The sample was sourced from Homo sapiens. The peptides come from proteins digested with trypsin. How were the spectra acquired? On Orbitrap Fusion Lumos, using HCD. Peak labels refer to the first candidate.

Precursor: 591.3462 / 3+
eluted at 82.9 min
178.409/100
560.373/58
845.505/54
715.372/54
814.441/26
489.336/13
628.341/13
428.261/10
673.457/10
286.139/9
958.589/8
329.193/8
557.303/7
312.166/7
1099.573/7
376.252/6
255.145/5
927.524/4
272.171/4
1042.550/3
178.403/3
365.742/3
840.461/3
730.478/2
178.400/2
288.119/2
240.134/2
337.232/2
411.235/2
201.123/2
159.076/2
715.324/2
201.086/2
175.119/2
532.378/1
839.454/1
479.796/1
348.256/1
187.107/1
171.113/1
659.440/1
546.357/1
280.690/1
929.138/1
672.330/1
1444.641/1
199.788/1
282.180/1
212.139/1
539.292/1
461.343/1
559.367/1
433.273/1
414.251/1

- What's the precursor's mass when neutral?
  The neutral mass is 1771.017 Da, from (m/z − 1.00728) × 3.

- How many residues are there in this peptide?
  Length: 15 residues.

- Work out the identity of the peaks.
  560.37 is b3 | 845.51 is b6 | 715.37 is y7 | 814.44 is y8 | 489.34 is b2 | 628.34 is y6 | 428.26 is y4 | 673.46 is b4 | 286.14 is IGD internal | 958.59 is b7 | 329.19 is y3 | 557.30 is y5 | 312.17 is y3-NH3 | 1099.57 is y11 | 376.25 is b1 | 255.15 is y2-NH3 | 927.52 is y9 | 272.17 is y2 | 1042.55 is y10 | 730.48 is b5 | 288.12 is SAE internal | 411.24 is y4-NH3 | 159.08 is SA internal | 201.09 is AE internal | 175.12 is y1 | 532.38 is a3 | 348.26 is a1 | 187.11 is VS internal | 171.11 is IG internal | 539.29 is y5-H2O | 461.34 is a2

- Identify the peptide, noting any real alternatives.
  (tmtpro)-ALAIGDLVSAEVGPR 0.99

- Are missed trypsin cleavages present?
  No, none.

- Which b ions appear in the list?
  b1, b2, b3, b4, b5, b6 and b7.